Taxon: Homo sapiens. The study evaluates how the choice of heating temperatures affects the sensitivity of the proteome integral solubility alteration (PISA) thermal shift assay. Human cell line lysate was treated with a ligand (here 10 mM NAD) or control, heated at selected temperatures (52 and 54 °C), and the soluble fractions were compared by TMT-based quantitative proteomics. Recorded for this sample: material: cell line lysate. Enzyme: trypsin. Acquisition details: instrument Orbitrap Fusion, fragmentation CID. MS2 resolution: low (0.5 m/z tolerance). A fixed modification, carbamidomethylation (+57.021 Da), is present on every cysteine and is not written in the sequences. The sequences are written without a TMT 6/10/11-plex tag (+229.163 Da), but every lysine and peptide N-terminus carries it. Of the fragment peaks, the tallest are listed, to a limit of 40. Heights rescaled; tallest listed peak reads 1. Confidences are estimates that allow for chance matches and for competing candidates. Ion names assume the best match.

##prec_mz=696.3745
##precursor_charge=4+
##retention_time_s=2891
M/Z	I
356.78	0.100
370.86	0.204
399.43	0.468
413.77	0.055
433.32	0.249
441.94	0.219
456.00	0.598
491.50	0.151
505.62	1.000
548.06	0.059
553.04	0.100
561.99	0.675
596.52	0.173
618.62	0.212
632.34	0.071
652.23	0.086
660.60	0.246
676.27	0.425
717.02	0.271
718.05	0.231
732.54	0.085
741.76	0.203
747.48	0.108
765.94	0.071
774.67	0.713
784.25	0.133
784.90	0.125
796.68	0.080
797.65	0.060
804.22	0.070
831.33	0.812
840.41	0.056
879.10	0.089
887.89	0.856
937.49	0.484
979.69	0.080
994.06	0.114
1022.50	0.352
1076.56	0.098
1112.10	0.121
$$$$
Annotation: 433.32 (y2 +GK), 632.34 (y4 +AQ), 747.48 (y5 +D), 804.22 (y6 +G), 596.52 (y9^2 +SYD(na)), 660.60 (y10^2 +Q), 717.02 (y11^2 +L), 774.67 (y12^2 +D), 887.89 (y14^2 +LL), 1022.50 (y17^2 +GLV), 370.86 (b4^2), 399.43 (b5^2 +G), 456.00 (b6^2 +L), 505.62 (b7^2 +V), 561.99 (b8^2 +L), 618.62 (b9^2 +L), 676.27 (b10^2 +D), 732.54 (b11^2 +L), 796.68 (b12^2 +Q), 840.41 (b13^2 +S), 553.04 (y8^2 or b8-18^2), 831.33 (y13^2 or b13-18^2)
Leading candidate: IYPHGLVLLDLQSYDGDAQGK plus a sodium ion in place of a proton (+21.982 Da), site not determined
How sure: 90%
Close rivals: none
Protein match: Spermine synthase (SMS, P52788)